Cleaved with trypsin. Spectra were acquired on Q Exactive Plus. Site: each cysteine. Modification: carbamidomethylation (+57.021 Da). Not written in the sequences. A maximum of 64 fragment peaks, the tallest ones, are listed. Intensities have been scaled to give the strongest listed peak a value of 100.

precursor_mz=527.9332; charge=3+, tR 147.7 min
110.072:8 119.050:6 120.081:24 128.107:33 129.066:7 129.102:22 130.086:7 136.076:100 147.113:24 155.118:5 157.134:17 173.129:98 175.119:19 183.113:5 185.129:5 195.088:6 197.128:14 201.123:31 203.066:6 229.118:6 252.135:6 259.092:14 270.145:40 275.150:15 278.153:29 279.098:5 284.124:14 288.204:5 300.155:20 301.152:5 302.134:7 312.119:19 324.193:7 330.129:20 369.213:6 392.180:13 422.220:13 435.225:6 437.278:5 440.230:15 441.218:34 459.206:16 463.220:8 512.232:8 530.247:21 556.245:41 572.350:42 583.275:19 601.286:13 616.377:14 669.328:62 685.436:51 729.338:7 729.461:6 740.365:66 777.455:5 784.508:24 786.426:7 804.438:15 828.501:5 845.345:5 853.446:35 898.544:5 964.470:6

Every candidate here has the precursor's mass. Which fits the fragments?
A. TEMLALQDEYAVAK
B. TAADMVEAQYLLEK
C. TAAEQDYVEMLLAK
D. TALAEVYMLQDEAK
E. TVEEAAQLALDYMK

Answer E: TVEEAAQLALDYMK. The b and y ions that match come to 1 for A, 1 for B, 1 for C, 1 for D and 12 for E.

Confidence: confident
Fragment matches: 129.102: y1-18, 130.086: y1-17, 136.076: imm. Y, 147.113: y1, 157.134: internal LA-28, 173.129: a2, 183.113: b2-18, 185.129: internal LA, 201.123: b2, 229.118: internal VE, 259.092: internal EE, 278.153: y2, 279.098: internal DY, 300.155: internal ALD, 312.119: internal EEA-18, 330.129: internal EEA, 392.180: internal LDY, 441.218: y3, 459.206: b4, 463.220: internal ALDY, 512.232: b5-18, 530.247: b5, 556.245: y4, 583.275: b6-18, 601.286: b6, 669.328: y5, 729.338: b7, 740.365: y6, 853.446: y7, 964.470: y8-17